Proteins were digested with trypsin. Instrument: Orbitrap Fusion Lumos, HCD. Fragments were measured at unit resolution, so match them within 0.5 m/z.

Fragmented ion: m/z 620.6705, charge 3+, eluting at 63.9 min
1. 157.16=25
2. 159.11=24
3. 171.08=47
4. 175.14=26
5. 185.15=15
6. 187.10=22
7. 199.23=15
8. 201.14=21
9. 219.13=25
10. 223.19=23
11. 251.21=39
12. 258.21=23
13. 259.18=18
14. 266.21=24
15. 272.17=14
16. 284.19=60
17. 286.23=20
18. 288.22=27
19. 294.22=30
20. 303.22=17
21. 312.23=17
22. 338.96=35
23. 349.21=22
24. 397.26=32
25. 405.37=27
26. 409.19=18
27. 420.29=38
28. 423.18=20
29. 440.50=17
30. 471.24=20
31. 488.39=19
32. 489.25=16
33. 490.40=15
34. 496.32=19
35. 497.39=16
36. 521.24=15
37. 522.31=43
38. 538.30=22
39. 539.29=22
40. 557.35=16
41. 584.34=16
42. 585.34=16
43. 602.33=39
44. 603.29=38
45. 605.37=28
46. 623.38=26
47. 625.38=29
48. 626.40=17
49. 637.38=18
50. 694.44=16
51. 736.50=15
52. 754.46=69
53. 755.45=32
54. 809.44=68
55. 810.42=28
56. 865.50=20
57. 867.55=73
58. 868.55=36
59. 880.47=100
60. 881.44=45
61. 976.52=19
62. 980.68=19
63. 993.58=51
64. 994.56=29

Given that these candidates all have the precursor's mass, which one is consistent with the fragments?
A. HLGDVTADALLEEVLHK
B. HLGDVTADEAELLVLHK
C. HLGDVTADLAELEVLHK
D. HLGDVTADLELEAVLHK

Answer: A, HLGDVTADALLEEVLHK. Number of matched b and y ions: 21 for A, 13 for B, 16 for C and 12 for D.

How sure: 99%
Explained peaks: 199.23 y3^2 | 223.19 a2 | 251.21 b2 | 266.21 y2-18 | 284.19 y2 | 312.23 b6^2 | 397.26 y3 | 405.37 b8^2 | 423.18 b4 | 488.39 b10-18^2 | 496.32 y4 | 522.31 b5 | 605.37 b6-18 | 623.38 b6 | 625.38 y5 | 694.44 b7 | 754.46 y6 | 755.45 y6 isotope | 809.44 b8 | 810.42 b8 isotope | 867.55 y7 | 868.55 y7 isotope | 880.47 b9 | 881.44 b9 isotope | 980.68 y8 | 993.58 b10 | 994.56 b10 isotope